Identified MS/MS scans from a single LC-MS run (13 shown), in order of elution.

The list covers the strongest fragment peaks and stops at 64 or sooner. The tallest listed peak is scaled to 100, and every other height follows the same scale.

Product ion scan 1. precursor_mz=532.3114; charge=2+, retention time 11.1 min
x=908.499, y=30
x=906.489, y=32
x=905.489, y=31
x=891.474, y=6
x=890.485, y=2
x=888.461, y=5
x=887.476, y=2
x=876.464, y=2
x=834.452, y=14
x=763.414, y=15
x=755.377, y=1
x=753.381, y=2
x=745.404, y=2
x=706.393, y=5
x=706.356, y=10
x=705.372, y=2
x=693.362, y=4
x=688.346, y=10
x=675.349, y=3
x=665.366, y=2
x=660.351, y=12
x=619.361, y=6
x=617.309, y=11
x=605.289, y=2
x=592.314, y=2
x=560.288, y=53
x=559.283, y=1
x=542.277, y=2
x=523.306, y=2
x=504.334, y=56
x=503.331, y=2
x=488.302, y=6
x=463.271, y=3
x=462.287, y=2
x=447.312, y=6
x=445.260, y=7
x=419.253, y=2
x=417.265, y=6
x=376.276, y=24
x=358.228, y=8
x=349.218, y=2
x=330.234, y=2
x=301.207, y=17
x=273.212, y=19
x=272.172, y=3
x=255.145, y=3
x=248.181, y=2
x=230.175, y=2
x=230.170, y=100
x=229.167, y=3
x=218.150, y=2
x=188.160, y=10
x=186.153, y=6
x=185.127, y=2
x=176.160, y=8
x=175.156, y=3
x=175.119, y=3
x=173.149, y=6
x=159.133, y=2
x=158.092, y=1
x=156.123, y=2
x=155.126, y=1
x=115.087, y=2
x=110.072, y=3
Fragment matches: intact tag at 230.17, y3 at 504.33, b4 at 560.29, y1 at 376.28, a1 at 273.21, b1 at 301.21, y6 at 763.41, a6 at 660.35, b5 at 617.31, b6 at 688.35, b2 at 358.23, b3 at 445.26, a3 at 417.27, y2 at 447.31, y4 at 619.36, y5 at 706.39, b4-H2O at 542.28, parent-H2O^2+ at 523.31, a2 at 330.23, y6-H2O at 745.40
Putative peptide: [TMT6plex]-AGSDGAK[TMT6plex] (very high)
Molecular formula: C39[13C]8H80N10[15N]2O15 | Explained intensity: 61% | Protein's organism: Homo sapiens

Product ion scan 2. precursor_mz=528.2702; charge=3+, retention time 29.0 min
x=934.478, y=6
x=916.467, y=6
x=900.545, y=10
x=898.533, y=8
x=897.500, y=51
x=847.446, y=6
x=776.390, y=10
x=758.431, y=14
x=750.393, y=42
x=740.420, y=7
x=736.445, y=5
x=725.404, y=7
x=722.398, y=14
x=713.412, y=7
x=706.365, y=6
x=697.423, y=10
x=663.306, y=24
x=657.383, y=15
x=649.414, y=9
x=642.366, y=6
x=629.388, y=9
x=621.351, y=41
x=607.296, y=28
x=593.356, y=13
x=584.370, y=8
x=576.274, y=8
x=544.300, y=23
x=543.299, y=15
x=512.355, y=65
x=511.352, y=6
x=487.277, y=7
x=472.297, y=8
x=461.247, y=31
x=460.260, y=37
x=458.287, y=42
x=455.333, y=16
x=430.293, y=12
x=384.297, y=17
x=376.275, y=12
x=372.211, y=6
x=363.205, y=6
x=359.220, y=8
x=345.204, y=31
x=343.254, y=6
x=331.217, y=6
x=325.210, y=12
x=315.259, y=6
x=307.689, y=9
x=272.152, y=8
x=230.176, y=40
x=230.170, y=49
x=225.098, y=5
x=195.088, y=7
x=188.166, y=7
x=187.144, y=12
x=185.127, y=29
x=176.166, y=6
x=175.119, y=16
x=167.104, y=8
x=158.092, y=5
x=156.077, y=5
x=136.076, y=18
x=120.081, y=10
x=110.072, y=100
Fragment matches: intact tag at 230.17, b2 at 460.26, y4 at 461.25, b3 at 607.30, y6 at 663.31, y1 at 175.12, b3-CH4SO at 543.30, y7 at 776.39, y5 at 576.27, b4 at 706.37, b4-CH4SO at 642.37, b1 at 331.22, y1-NH3 at 158.09
Putative peptide: [TMT6plex]-TEM[Oxidation]VTISDASQR (very high)
Molecular formula: C61[13C]4H112N17[15N]O25S | Explained intensity: 23% | Protein's organism: Homo sapiens

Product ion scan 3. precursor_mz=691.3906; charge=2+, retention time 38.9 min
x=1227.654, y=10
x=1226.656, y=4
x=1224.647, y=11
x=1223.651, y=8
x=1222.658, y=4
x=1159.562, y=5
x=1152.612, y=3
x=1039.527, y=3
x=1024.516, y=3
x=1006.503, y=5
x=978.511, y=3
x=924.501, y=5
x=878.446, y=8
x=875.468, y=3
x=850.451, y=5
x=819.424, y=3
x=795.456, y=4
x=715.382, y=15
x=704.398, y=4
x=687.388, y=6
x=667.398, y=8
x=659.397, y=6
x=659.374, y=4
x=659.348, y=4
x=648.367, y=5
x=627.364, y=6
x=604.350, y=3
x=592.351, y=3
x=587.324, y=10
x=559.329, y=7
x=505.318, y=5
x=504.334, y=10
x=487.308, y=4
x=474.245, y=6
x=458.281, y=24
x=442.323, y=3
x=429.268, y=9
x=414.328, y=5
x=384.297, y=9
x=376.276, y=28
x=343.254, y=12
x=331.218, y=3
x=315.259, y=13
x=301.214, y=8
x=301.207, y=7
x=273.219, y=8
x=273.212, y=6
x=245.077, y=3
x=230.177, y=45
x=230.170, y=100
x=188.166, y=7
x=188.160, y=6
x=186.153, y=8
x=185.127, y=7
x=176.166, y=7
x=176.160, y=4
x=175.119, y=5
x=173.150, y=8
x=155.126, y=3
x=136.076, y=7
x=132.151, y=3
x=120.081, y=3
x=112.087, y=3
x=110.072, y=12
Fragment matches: intact tag at 230.17, y1 at 376.28, b2 at 458.28, b4 at 715.38, a1 at 315.26, b1 at 343.25, b3 at 587.32, y2 at 504.33, y3 at 667.40, b5 at 878.45, a3 at 559.33, Imm-Y at 136.08, a4 at 687.39, a5 at 850.45, b6 at 1006.50, y5 at 924.50, y2-NH3 at 487.31, y4 at 795.46, y6 at 1039.53, a6 at 978.51
Putative peptide: [TMT6plex]-LDEQYQK[TMT6plex] (very high)
Molecular formula: C56[13C]8H102N12[15N]2O19 | Explained intensity: 50% | Protein's organism: Homo sapiens

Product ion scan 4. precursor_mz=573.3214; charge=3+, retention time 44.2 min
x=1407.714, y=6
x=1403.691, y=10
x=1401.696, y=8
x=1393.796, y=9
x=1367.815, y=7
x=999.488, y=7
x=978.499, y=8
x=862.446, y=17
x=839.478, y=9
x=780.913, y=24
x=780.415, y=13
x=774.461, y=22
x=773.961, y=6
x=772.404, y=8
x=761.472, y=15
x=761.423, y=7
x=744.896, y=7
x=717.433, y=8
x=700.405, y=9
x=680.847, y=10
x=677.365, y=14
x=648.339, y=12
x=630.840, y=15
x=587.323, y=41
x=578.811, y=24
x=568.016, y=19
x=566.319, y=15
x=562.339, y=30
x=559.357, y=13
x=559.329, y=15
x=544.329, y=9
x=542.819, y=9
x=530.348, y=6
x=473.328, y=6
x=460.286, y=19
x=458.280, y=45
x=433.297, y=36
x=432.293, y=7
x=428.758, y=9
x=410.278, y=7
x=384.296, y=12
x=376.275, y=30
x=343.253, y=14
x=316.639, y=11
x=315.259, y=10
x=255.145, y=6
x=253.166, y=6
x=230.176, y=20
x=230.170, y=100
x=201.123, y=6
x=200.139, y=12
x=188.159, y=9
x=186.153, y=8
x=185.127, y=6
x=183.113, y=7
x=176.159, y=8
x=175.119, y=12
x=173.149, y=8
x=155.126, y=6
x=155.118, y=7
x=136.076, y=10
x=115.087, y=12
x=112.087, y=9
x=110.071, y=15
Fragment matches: intact tag at 230.17, b2 at 458.28, b3 at 587.32, y2 at 433.30, y1 at 376.28, y3 at 562.34, b8^2+ at 578.81, y6 at 862.45, y9^2+ at 630.84, y8^2+ at 566.32, a3 at 559.33, y4 at 677.37, b1 at 343.25, a1 at 315.26, Imm-R-NH3 at 112.09, y3-H2O at 544.33, b5^2+ at 428.76, b5-NH3 at 839.48, b4 at 700.41
Putative peptide: [TMT6plex]-LDELRGQDEGK[TMT6plex] (very high)
Molecular formula: C67[13C]8H126N18[15N]2O25 | Explained intensity: 50% | Protein's organism: Homo sapiens

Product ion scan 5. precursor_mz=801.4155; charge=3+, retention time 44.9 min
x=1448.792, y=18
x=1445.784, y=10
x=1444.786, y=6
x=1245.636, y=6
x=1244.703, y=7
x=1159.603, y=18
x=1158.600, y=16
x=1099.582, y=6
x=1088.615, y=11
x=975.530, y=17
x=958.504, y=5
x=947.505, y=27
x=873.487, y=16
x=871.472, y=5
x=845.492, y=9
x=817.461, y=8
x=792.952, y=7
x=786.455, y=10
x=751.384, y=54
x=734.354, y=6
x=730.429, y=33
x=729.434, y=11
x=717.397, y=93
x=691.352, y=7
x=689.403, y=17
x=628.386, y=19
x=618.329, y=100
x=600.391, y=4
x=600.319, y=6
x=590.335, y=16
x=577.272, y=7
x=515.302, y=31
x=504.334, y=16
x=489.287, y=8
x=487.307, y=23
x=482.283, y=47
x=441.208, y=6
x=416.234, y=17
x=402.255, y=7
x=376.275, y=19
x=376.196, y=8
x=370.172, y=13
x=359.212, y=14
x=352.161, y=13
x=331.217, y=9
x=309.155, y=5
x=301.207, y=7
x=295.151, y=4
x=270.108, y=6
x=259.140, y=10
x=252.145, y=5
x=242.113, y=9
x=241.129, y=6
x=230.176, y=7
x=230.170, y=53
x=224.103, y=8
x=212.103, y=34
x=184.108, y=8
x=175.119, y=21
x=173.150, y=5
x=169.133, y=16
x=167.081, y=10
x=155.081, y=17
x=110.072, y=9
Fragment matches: b4 at 618.33, b5 at 717.40, y7 at 751.38, intact tag at 230.17, y4 at 482.28, internal PN at 212.10, y9 at 947.51, y1 at 175.12, y11 iso1 at 1159.60, internal PG at 155.08, a5 at 689.40, y11 at 1158.60, a4 at 590.34, internal PGSQ at 370.17, Imm-H at 110.07, internal PGS at 242.11, internal PGS-H2O at 224.10, y7^2+ at 376.20, b3 at 489.29, internal PN-CO at 184.11, b2 at 402.26, b1 at 301.21, internal PGDGLH at 577.27, y12 at 1245.64, b4-H2O at 600.32, y7-NH3 at 734.35, internal PGSQA at 441.21, internal PGD at 270.11, internal PNP at 309.16, b8 at 958.50, b7 at 871.47, y2-NH3 at 295.15
Putative peptide: [TMT6plex]-ATSEVPGSQASPNPVPGDGLHR (very high)
Molecular formula: C99[13C]4H165N30[15N]O35 | Explained intensity: 62% | Protein's organism: Homo sapiens
Probably co-isolated: [TMT6plex]-EGVLTGSPEQK[TMT6plex] (2+), giving y1 at 376.28, b2 at 416.23, y2 at 504.33, b3 at 515.30, b4 at 628.39, b5 at 729.43, y4 at 730.43, b6 at 786.46, y5 at 817.46, b7 at 873.49, y7 at 975.53, y8 at 1088.62, b9 at 1099.58, y10 at 1244.70

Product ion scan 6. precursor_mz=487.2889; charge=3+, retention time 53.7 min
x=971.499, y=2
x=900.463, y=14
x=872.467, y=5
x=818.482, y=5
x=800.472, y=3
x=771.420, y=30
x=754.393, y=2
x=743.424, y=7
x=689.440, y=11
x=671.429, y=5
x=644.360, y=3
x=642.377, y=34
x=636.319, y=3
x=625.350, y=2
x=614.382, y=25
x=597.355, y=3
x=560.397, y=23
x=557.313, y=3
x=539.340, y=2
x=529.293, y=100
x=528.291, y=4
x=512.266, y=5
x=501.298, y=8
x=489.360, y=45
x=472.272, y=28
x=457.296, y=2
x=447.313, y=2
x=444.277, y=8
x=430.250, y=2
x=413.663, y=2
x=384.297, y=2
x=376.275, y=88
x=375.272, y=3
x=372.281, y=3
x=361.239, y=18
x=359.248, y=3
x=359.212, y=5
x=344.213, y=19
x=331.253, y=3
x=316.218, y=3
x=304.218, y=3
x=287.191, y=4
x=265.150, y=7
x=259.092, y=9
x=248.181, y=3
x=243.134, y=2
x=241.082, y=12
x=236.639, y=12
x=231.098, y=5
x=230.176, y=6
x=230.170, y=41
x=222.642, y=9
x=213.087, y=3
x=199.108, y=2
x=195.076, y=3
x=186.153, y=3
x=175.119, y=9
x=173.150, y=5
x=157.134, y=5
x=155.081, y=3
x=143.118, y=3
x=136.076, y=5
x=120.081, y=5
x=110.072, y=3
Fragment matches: b3 at 529.29, y1 at 376.28, y2 at 489.36, intact tag at 230.17, b4 at 642.38, b5 at 771.42, b2 at 472.27, a4 at 614.38, y3 at 560.40, b1 at 344.21, b6 at 900.46, internal EE-H2O at 241.08, y4 at 689.44, internal EE at 259.09, a3 at 501.30, a2 at 444.28, a5 at 743.42, a6 at 872.47, internal EE-CO at 231.10, y5 at 818.48, y4-H2O at 671.43, b3-NH3 at 512.27, a1 at 316.22, y5-H2O at 800.47, y1-NH3 at 359.25, b4-NH3 at 625.35, b7 at 971.50, internal IE at 243.13, b5-NH3 at 754.39
Putative peptide: [TMT6plex]-NQGIEEALK[TMT6plex] (very high)
Molecular formula: C58[13C]8H112N14[15N]2O20 | Explained intensity: 78% | Protein's organism: Homo sapiens

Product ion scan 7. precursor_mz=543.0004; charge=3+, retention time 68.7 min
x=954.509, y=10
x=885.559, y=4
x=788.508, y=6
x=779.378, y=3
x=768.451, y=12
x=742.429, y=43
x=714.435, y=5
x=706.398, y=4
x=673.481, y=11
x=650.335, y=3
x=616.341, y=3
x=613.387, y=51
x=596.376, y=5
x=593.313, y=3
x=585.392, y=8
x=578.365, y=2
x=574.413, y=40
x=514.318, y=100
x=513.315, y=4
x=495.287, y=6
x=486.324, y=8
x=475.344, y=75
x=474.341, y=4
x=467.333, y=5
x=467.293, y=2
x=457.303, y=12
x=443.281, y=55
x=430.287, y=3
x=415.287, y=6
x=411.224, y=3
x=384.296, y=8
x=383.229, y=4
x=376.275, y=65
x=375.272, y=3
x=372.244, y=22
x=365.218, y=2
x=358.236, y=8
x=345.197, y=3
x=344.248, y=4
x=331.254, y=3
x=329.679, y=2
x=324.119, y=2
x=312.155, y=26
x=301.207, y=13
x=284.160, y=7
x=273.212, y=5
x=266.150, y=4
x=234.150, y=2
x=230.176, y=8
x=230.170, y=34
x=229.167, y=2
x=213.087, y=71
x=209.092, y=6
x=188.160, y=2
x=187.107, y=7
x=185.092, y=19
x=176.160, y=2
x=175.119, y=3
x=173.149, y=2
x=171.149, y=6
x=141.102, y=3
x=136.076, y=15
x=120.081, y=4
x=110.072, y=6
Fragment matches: b4 at 514.32, y2 at 475.34, internal PD at 213.09, y1 at 376.28, b3 at 443.28, b5 at 613.39, b6 at 742.43, y3 at 574.41, intact tag at 230.17, internal PDV at 312.16, b2 at 372.24, internal PD-CO at 185.09, b1 at 301.21, y4 at 673.48, b8 at 954.51, a4 at 486.32, a5 at 585.39, y5 at 788.51, a3 at 415.29, a6 at 714.44, a1 at 273.21, y6 at 885.56, a2 at 344.25, internal PDVV at 411.22
Putative peptide: [TMT6plex]-AAAAVEPDVVVK[TMT6plex] (very high)
Molecular formula: C68[13C]8H129N15[15N]2O21 | Explained intensity: 79% | Protein's organism: Homo sapiens

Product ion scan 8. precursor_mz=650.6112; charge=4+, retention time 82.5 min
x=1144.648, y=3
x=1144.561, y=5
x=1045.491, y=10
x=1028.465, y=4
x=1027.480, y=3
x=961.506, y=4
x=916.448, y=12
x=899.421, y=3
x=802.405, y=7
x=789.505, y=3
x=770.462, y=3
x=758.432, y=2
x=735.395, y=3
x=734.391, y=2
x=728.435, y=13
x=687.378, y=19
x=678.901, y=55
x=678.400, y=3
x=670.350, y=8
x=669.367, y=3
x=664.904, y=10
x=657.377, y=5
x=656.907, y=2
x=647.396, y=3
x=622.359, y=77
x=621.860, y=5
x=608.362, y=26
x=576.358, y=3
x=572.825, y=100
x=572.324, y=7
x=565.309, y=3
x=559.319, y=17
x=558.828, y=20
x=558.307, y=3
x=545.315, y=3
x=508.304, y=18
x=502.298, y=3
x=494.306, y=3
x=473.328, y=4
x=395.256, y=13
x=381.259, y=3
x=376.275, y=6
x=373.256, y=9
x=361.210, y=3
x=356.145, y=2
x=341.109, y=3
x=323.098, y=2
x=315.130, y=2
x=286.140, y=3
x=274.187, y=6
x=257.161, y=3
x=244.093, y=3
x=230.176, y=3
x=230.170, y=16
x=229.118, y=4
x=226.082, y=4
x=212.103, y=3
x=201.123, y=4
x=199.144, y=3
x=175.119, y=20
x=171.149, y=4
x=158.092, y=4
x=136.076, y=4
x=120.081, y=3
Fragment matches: b6^2+ at 572.83, b7^2+ at 622.36, b8^2+ at 678.90, y1 at 175.12, y6 at 687.38, b5^2+ at 508.30, y5 at 559.32, intact tag at 230.17, b3^2+ at 395.26, b9^2+ at 728.44, y8 at 916.45, y9 at 1045.49, y3 at 373.26, y6-NH3 at 670.35, y7 at 802.41, y2 at 274.19, y10 at 1144.56, y9-NH3 at 1028.47, internal EN-H2O at 226.08, internal VV-CO at 171.15, internal EV-CO at 201.12, internal EV at 229.12, y1-NH3 at 158.09, b1 at 361.21, b3 at 789.51, y4 at 502.30, y9-H2O at 1027.48, y2-NH3 at 257.16, internal GEV at 286.14, y8-NH3 at 899.42, y6-H2O at 669.37, internal VV at 199.14, b6 at 1144.65, internal EN at 244.09, internal PEE at 356.15, internal QGE at 315.13
Putative peptide: [TMT6plex]-MAK[TMT6plex]PEEVLVVENDQGEVVR (very high)
Molecular formula: C107[13C]8H193N27[15N]2O36S | Explained intensity: 77% | Protein's organism: Homo sapiens

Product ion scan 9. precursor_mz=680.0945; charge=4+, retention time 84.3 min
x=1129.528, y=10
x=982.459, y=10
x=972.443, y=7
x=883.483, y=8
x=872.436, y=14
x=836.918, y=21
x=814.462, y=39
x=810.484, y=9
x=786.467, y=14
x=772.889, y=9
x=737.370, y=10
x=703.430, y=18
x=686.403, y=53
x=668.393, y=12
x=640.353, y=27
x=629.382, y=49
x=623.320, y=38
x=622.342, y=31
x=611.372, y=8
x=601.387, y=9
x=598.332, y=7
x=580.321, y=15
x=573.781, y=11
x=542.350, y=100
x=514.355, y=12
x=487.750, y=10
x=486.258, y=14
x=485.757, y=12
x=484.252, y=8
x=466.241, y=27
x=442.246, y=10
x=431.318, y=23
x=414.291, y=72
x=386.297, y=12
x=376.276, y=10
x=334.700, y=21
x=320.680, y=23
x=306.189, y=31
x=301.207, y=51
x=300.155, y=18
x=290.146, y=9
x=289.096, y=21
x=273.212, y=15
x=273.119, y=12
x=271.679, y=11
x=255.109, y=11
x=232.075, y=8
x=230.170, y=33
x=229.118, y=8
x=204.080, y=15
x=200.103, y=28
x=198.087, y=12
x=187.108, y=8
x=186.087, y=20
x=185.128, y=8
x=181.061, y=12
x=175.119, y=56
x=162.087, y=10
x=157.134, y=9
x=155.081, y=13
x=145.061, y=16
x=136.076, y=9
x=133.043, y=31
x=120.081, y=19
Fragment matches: b3 at 542.35, b2 at 414.29, y1 at 175.12, b5 at 686.40, b1 at 301.21, b4 at 629.38, b6 at 814.46, y10^2+ at 623.32, intact tag at 230.17, y5-H2O at 622.34, Imm-C(cam) at 133.04, internal AGA at 200.10, y5 at 640.35, internal PPRD at 466.24, y5^2+ at 320.68, internal QC[Carbamidomethyl] at 289.10, y15^2+ at 836.92, internal GQ at 186.09, Imm-F at 120.08, internal ALD at 300.16, internal SG at 145.06, a1 at 273.21, internal C[Carbamidomethyl]A-CO at 204.08, a6 at 786.47, y16^2+ at 872.44, y2-NH3 at 273.12, b5-H2O at 668.39, a3 at 514.36, a2 at 386.30, y9^2+ at 573.78, y9-NH3 at 1129.53, y12^2+ at 737.37, y8-NH3 at 982.46, y2 at 290.15, y13^2+ at 772.89, a4 at 601.39, internal AL-CO at 157.13, internal C[Carbamidomethyl]A at 232.08, b4-H2O at 611.37, internal LD at 229.12, internal AL at 185.13
Putative peptide: [TMT6plex]-ALQSGQC[Carbamidomethyl]AGAALDVFTEEPPRDR (very high)
Molecular formula: C112[13C]4H186N33[15N]O39S | Explained intensity: 77% | Protein's organism: Homo sapiens

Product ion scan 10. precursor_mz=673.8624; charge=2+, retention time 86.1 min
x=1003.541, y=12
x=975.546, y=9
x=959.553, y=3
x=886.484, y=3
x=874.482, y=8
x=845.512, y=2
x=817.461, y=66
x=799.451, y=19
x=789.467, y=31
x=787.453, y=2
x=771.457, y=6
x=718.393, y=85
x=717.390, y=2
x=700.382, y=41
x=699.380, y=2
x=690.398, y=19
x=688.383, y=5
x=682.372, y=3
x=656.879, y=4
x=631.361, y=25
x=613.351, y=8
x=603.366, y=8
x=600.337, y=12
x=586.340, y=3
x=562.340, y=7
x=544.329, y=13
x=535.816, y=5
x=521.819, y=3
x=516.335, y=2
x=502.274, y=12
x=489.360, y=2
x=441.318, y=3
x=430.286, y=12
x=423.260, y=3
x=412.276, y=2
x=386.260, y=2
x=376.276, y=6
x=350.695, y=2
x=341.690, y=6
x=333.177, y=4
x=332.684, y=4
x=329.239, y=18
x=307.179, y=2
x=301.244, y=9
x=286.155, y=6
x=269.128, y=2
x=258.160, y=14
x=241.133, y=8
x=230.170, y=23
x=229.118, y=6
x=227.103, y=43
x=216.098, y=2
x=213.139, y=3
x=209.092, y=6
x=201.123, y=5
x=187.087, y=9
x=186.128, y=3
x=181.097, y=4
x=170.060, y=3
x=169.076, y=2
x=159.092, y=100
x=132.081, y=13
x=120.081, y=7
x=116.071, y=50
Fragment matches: Imm-W at 159.09, b5 at 718.39, b6 at 817.46, y1 at 116.07, y2-H2O at 227.10, b5-H2O at 700.38, a6 at 789.47, b4 at 631.36, intact tag at 230.17, b6-H2O at 799.45, a5 at 690.40, b1 at 329.24, internal VW-CO at 258.16, b3 at 544.33, b7 at 1003.54, b2 at 430.29, a1 at 301.24, a7 at 975.55, b4-H2O at 613.35, a4 at 603.37, internal VW at 286.16, internal VE at 229.12, internal VE-CO at 201.12, a3 at 516.34, b2-H2O at 412.28, internal TN at 216.10
Putative peptide: [TMT6plex]-VTNSSVWVEP (very high)
Molecular formula: C58[13C]4H96N13[15N]O19 | Explained intensity: 78% | Protein's organism: Homo sapiens

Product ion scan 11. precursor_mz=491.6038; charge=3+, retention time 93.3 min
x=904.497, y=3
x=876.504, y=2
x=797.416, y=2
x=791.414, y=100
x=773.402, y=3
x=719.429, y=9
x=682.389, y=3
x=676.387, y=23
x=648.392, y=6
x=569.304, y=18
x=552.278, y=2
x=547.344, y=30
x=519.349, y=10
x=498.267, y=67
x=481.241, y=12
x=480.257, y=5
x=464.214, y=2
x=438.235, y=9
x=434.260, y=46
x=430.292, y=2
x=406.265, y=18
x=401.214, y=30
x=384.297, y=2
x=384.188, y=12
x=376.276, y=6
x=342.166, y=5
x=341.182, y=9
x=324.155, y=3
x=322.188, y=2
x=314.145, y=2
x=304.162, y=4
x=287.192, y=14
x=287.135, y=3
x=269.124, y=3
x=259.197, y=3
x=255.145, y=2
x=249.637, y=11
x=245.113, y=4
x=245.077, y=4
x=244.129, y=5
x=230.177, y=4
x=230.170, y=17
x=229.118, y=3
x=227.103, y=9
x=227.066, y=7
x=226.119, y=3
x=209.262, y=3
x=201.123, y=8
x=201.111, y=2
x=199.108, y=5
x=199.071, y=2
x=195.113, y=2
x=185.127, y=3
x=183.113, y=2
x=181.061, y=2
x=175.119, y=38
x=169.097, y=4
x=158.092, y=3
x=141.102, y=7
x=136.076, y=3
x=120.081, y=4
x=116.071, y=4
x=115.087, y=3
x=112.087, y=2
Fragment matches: b5 at 791.41, y4 at 498.27, b2 at 434.26, y1 at 175.12, y3 at 401.21, b3 at 547.34, b4 at 676.39, a2 at 406.27, y5 at 569.30, intact tag at 230.17, b1 at 287.19, y3-NH3 at 384.19, y4-NH3 at 481.24, y4^2+ at 249.64, a3 at 519.35, internal PE at 227.10, internal DL-CO at 201.12, internal AP-CO at 141.10, internal ED-H2O at 227.07, a4 at 648.39, y4-H2O at 480.26, internal PE-CO at 199.11, Imm-F at 120.08, y2 at 304.16, internal AP at 169.10, internal ED at 245.08, b6 at 904.50, y1-NH3 at 158.09, y6 at 682.39, y2-NH3 at 287.14, internal PPE at 324.16, internal LA at 185.13, a1 at 259.20, internal DL at 229.12, b5-H2O at 773.40, internal PP at 195.11, Imm-R-NH3 at 112.09, a6 at 876.50, y7 at 797.42, y3^2+ at 201.11, y5-NH3 at 552.28
Putative peptide: [TMT6plex]-GFLEDLAPPER (very high)
Molecular formula: C64[13C]4H106N15[15N]O20 | Explained intensity: 86% | Protein's organism: Homo sapiens

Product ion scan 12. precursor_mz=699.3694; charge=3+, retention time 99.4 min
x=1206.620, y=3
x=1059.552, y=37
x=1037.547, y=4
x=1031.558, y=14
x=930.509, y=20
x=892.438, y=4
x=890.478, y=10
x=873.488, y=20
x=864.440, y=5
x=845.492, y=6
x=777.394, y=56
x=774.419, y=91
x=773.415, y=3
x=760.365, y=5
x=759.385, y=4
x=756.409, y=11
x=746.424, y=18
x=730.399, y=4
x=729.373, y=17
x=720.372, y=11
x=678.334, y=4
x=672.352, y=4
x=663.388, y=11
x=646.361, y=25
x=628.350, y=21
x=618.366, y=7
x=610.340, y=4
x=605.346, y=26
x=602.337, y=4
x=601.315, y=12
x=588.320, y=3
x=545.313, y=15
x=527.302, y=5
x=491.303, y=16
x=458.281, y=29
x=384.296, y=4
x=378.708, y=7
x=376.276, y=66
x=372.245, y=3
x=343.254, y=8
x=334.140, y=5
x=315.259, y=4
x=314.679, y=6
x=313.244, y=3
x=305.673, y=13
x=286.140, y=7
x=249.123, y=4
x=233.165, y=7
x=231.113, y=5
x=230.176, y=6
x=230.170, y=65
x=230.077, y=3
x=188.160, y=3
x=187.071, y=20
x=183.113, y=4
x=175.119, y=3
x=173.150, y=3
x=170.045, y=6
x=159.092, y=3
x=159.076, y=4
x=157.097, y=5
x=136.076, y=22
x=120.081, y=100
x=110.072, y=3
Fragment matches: Imm-F at 120.08, b5 at 774.42, y1 at 376.28, intact tag at 230.17, y5 at 777.39, b8 at 1059.55, b2 at 458.28, y3 at 605.35, b4 at 646.36, b4-H2O at 628.35, internal GE at 187.07, b7 at 930.51, b6 at 873.49, a5 at 746.42, y2 at 491.30, b3 at 545.31, a8 at 1031.56, y4 at 720.37, b5-H2O at 756.41, y6 at 890.48, b1 at 343.25, internal VGE at 286.14, a4 at 618.37, a6 at 845.49, b3-H2O at 527.30, internal VG at 157.10, internal GEF at 334.14, y5-NH3 at 760.37, internal GE-CO at 159.08, a1 at 315.26, y7 at 1037.55, y5-H2O at 759.39, internal DN at 230.08, y3-NH3 at 588.32, b9 at 1206.62
Putative peptide: [TMT6plex]-LDSTQVGEFLGDNDK[TMT6plex] (very high)
Molecular formula: C85[13C]8H148N20[15N]2O32 | Explained intensity: 81% | Protein's organism: Homo sapiens

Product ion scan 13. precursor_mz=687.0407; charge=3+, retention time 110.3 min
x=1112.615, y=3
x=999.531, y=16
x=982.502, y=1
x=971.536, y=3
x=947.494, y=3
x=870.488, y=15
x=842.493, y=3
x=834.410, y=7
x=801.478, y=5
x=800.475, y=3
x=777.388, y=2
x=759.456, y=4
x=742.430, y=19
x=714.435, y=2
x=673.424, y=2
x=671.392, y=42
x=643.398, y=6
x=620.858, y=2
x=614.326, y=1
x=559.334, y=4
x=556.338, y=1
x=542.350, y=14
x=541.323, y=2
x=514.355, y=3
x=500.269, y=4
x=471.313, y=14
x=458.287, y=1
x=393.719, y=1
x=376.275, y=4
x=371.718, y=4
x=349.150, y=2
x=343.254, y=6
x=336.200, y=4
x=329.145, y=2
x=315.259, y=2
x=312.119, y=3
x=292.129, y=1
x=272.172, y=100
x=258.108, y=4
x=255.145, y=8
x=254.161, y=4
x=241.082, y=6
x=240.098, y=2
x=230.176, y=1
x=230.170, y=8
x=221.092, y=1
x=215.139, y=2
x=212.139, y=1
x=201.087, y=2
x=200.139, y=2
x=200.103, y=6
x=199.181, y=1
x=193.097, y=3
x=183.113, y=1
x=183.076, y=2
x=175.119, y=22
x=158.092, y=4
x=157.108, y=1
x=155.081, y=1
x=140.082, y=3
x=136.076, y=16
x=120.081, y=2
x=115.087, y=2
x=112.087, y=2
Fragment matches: y2 at 272.17, b4 at 671.39, y1 at 175.12, b5 at 742.43, b7 at 999.53, Imm-Y at 136.08, b6 at 870.49, b2 at 471.31, b3 at 542.35, y2-NH3 at 255.15, intact tag at 230.17, y7 at 834.41, b1 at 343.25, internal QA at 200.10, a4 at 643.40, internal QE at 258.11, y2-H2O at 254.16, y1-NH3 at 158.09, a7 at 971.54, a3 at 514.36, internal GY-CO at 193.10, a6 at 842.49, y8 at 947.49, b8 at 1112.62, internal QAE at 329.15, internal AE at 201.09, a1 at 315.26, internal QE-H2O at 240.10, a5 at 714.44, internal AE-H2O at 183.08, Imm-R-NH3 at 112.09, internal GYQ at 349.15, y6 at 777.39, internal YQ at 292.13, y1-H2O at 157.11, internal GY at 221.09, b7-NH3 at 982.50, y5 at 614.33
Putative peptide: [TMT6plex]-LQAEAQELLGYQVDPR (very high)
Molecular formula: C88[13C]4H148N23[15N]O29 | Explained intensity: 84% | Protein's organism: Homo sapiens

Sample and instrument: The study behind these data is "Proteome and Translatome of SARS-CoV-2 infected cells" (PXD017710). Organism(s): Homo sapiens. Human cells were infected with SARS-CoV-2 and their proteome and translatome were profiled at 2, 6, 10 and 24 hours after infection. Samples were multiplexed with TMT labelling, with a bridge channel of control sample, and the pooled multiplex was fractionated by high-pH reversed-phase chromatography. Recorded for this sample: run type: fraction series; material: cells; fraction: 3. The peptides come from proteins digested with trypsin. Instrument = Q Exactive HF; fragmentation = HCD.